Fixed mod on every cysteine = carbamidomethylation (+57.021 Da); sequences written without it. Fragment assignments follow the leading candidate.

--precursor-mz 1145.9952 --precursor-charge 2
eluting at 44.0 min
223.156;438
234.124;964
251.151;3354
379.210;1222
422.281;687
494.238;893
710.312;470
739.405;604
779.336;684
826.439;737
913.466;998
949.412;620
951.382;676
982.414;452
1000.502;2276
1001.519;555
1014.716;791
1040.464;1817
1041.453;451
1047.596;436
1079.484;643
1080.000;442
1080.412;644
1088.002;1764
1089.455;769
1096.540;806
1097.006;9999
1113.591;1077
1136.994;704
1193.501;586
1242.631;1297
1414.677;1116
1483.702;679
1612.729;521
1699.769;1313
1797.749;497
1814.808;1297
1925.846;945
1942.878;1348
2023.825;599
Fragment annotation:
y3 +QIR[Label:13C(6)]	422.281
y6 +STE	739.405
y7 +S	826.439
y8 +S	913.466
y9 +S	1000.502
y10 +L	1113.591
y11 +E	1242.631
y13 +GD	1414.677
y16 +SES[Phospho]	1797.749
y19++ +HQD	1089.455
b2 +IH	251.151
b3 +Q	379.210
b4 +D	494.238
b6 +SE	710.312
y14-H3PO4	1483.702
y15-H3PO4	1612.729
y16-H3PO4	1699.769
y17-H3PO4	1814.808
y18-H3PO4	1942.878
y18-NH3	2023.825
y19-H3PO4++	1040.464
b7-H3PO4	779.336
b9-H3PO4	951.382
b11-H3PO4	1193.501
a2	223.156
precursor-H3PO4++	1097.006
precursor-H2O++	1136.994
Proposed sequence: IHQDSES[Phospho]GDELSSSSTEQIR[Label:13C(6)] (99%)
Molecular formula: C81[13C]6H142N27O43P; Theoretical neutral mass: 2289.9694 Da; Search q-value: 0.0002; From protein: Rho GTPase-activating protein 12 (ARHGAP12, Q8IWW6); Protein positions: 209-228; Precursor neutral mass: 2289.976 Da

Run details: Sample source (organism): Homo sapiens. Experimental condition: strain: Jurkat (CD22BBz CAR clone) co-incubated with NALM6; material: cells; time: 15 min co-incubation; extract: phosphopeptides (TiO2 and Fe-NTA enrichment); fraction: high pH fraction 6. Proteolysis: trypsin. Tandem mass spectra were obtained on Q Exactive HF-X by means of HCD fragmentation.